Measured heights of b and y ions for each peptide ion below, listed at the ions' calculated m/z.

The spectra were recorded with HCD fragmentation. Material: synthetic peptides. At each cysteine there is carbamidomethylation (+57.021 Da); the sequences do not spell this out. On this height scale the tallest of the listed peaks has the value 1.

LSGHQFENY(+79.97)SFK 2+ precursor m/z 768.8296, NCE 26
* [147.113,0.25] = y1
* [201.123,0.02] = b2
* [258.145,0.01] = b3
* [294.181,0.19] = y2
* [381.213,0.15] = y3
* [395.204,0.46] = b4
* [523.262,0.44] = b5
* [571.731,0.01] = y8++
* [578.727,0.02] = b9++
* [622.243,0.06] = b10++
* [624.243,0.08] = y4
* [640.261,0.69] = y9++
* [668.772,1.00] = y10++
* [670.331,0.22] = b6
* [712.288,0.80] = y11++
* [738.286,0.21] = y5
* [799.373,0.16] = b7
* [867.328,0.14] = y6
* [913.416,0.07] = b8
* [1014.397,0.66] = y7
* [1142.455,0.16] = y8
* [1156.446,0.09] = b9
* [1243.478,0.12] = b10
* [1279.514,0.01] = y9
* [1336.536,0.04] = y10
* [1390.546,0.14] = b11

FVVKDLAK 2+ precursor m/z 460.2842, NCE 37
* [147.113,0.50] = y1
* [218.150,0.35] = y2
* [247.144,0.56] = b2
* [287.682,0.02] = y5++
* [331.234,0.42] = y3
* [337.216,0.09] = y6++
* [346.213,0.02] = b3
* [386.750,0.09] = y7++
* [446.261,0.66] = y4
* [574.356,0.62] = y5
* [589.334,0.14] = b5
* [673.424,1.00] = y6
* [702.419,0.06] = b6
* [772.493,0.20] = y7

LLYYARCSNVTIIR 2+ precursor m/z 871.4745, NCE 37
* [175.119,1.00] = y1
* [227.175,0.87] = b2
* [288.203,0.17] = y2
* [390.239,0.26] = b3
* [401.287,0.07] = y3
* [502.335,0.15] = y4
* [571.277,0.04] = b9++
* [601.403,0.04] = y5
* [620.811,0.03] = b10++
* [671.335,0.05] = b11++
* [676.859,0.05] = y11++
* [715.446,0.13] = y6
* [758.390,0.15] = y12++
* [780.440,0.07] = b6
* [802.478,0.26] = y7
* [962.509,0.50] = y8
* [1141.546,0.24] = b9
* [1240.614,0.07] = b10
* [1341.662,0.20] = b11
* [1454.746,0.15] = b12
* [1567.830,0.06] = b13

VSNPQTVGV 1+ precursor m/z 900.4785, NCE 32
* [175.108,0.04] = y2
* [301.151,0.25] = b3
* [375.224,0.10] = y4
* [398.203,0.12] = b4
* [503.282,0.05] = y5
* [526.262,0.18] = b5
* [600.335,1.00] = y6
* [627.310,0.32] = b6
* [714.378,0.05] = y7
* [726.378,0.26] = b7
* [783.400,0.06] = b8

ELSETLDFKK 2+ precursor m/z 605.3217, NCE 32
* [147.113,0.18] = y1
* [243.134,0.23] = b2
* [275.208,0.20] = y2
* [330.166,0.14] = b3
* [376.221,0.03] = y6++
* [422.276,0.35] = y3
* [440.742,0.04] = y7++
* [459.209,0.04] = b4
* [484.258,0.26] = y8++
* [537.303,0.31] = y4
* [540.800,0.08] = y9++
* [560.256,0.01] = b5
* [650.387,0.27] = y5
* [751.435,0.59] = y6
* [880.477,0.23] = y7
* [967.509,1.00] = y8
* [1063.531,0.02] = b9
* [1080.594,0.03] = y9

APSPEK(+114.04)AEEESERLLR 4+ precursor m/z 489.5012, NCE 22
* [169.097,0.17] = b2
* [256.129,0.08] = b3
* [279.198,0.02] = y4++
* [353.182,0.02] = b4
* [362.685,0.14] = b6++
* [387.235,0.04] = y6++
* [398.203,0.09] = b7++
* [451.756,0.13] = y7++
* [462.725,0.11] = b8++
* [482.225,0.11] = b5
* [491.927,0.19] = y11+++
* [516.278,0.48] = y8++
* [527.246,0.02] = b9++
* [534.941,0.02] = y12+++
* [567.292,0.41] = y13+++
* [580.799,0.65] = y9++
* [596.302,1.00] = y14+++
* [616.318,0.49] = y10++
* [628.653,0.49] = y15+++
* [724.362,0.04] = b6
* [737.386,0.04] = y11++
* [795.400,0.02] = b7
* [850.434,0.01] = y13++

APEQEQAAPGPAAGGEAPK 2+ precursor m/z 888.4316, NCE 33
* [147.113,0.01] = y1
* [169.097,0.05] = b2
* [244.166,0.15] = y2
* [298.140,0.05] = b3
* [315.203,0.05] = y3
* [426.198,0.09] = b4
* [444.245,0.01] = y4
* [476.248,0.02] = y11++
* [501.267,0.02] = y5
* [555.241,0.11] = b5
* [558.288,0.10] = y6
* [629.325,0.06] = y7
* [683.299,0.12] = b6
* [754.337,0.15] = b7
* [797.415,0.10] = y9
* [825.374,0.16] = b8
* [852.913,0.02] = y18++
* [854.437,0.09] = y10
* [951.489,1.00] = y11
* [979.448,0.02] = b10
* [1022.527,0.24] = y12
* [1093.564,0.15] = y13
* [1221.622,0.06] = y14
* [1350.665,0.05] = y15

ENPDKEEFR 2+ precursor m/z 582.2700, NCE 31
* [175.119,0.08] = y1
* [244.093,0.12] = b2
* [322.187,0.26] = y2
* [354.687,0.07] = y5++
* [412.201,0.04] = y6++
* [451.230,0.13] = y3
* [460.727,1.00] = y7++
* [517.749,0.13] = y8++
* [580.273,0.26] = y4
* [708.367,0.28] = y5
* [713.310,0.01] = b6
* [823.394,0.20] = y6
* [842.353,0.02] = b7
* [920.447,0.56] = y7

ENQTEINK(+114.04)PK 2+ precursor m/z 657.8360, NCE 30
* [147.113,0.03] = y1
* [244.093,0.16] = b2
* [244.166,0.73] = y2
* [372.151,0.12] = b3
* [472.264,0.02] = y7++
* [473.199,0.06] = b4
* [486.303,0.25] = y3
* [536.293,0.05] = y8++
* [593.315,0.04] = y9++
* [600.346,0.76] = y4
* [602.242,0.04] = b5
* [713.430,0.82] = y5
* [715.326,0.03] = b6
* [842.473,0.74] = y6
* [943.521,1.00] = y7
* [1071.579,0.25] = y8

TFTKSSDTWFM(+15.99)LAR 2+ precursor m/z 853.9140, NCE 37
* [175.119,0.40] = y1
* [246.156,0.15] = y2
* [249.123,1.00] = b2
* [350.171,0.17] = b3
* [359.240,0.13] = y3
* [506.276,0.06] = y4
* [565.298,0.15] = b5
* [653.344,0.13] = y5
* [679.332,0.09] = y11++
* [729.856,0.04] = y12++
* [767.357,0.02] = b7
* [839.423,0.13] = y6
* [868.405,0.02] = b8
* [940.471,0.23] = y7
* [1054.484,0.02] = b9
* [1055.498,0.13] = y8
* [1142.530,0.21] = y9
* [1229.562,0.49] = y10
* [1357.657,0.09] = y11
* [1458.705,0.02] = y12

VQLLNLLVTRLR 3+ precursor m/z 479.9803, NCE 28
* [175.119,0.01] = y1
* [228.134,0.16] = b2
* [341.218,0.03] = b3
* [435.798,0.02] = y7++
* [492.819,0.08] = y8++
* [549.361,0.23] = y9++
* [605.903,1.00] = y10++
* [669.933,0.25] = y11++

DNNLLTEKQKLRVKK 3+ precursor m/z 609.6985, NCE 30
* [147.113,0.11] = y1
* [230.077,0.45] = b2
* [275.208,0.03] = y2
* [344.120,0.34] = b3
* [374.276,0.02] = y3
* [386.282,0.01] = y6++
* [450.311,0.02] = y7++
* [457.204,0.14] = b4
* [514.359,0.09] = y8++
* [530.377,0.03] = y4
* [570.288,0.01] = b5
* [578.880,0.07] = y9++
* [629.404,0.49] = y10++
* [643.461,0.06] = y5
* [685.946,1.00] = y11++
* [742.488,0.37] = y12++
* [771.556,0.05] = y6
* [776.944,0.01] = b13++
* [799.509,0.46] = y13++
* [840.991,0.13] = b14++
* [899.615,0.05] = y7
* [1156.752,0.01] = y9

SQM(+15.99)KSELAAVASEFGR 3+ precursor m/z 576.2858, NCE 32
* [175.119,0.04] = y1
* [216.098,0.07] = b2
* [232.140,0.04] = y2
* [298.145,0.01] = y5++
* [354.155,0.02] = b6++
* [363.133,0.03] = b3
* [379.209,0.20] = y3
* [383.198,0.02] = y7++
* [410.697,0.07] = b7++
* [446.216,0.20] = b8++
* [481.734,0.20] = b9++
* [491.228,0.03] = b4
* [508.251,0.14] = y4
* [531.268,0.03] = b10++
* [578.260,0.03] = b5
* [595.283,0.66] = y5
* [666.321,1.00] = y6
* [707.303,0.08] = b6
* [748.359,0.03] = b14++
* [756.380,0.03] = y14++
* [765.389,0.30] = y7
* [820.387,0.06] = b7
* [836.426,0.19] = y8
* [891.424,0.10] = b8
* [907.463,0.06] = y9
* [962.461,0.23] = b9
* [1061.530,0.01] = b10

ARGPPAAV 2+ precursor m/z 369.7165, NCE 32
* [118.086,0.57] = y1
* [189.123,0.27] = y2
* [191.614,0.06] = b4++
* [228.146,0.09] = b2
* [240.140,0.15] = b5++
* [275.658,0.06] = b6++
* [285.167,0.11] = b3
* [311.177,0.03] = b7++
* [382.220,0.11] = b4
* [479.272,0.05] = b5
* [550.310,1.00] = b6
* [621.347,0.51] = b7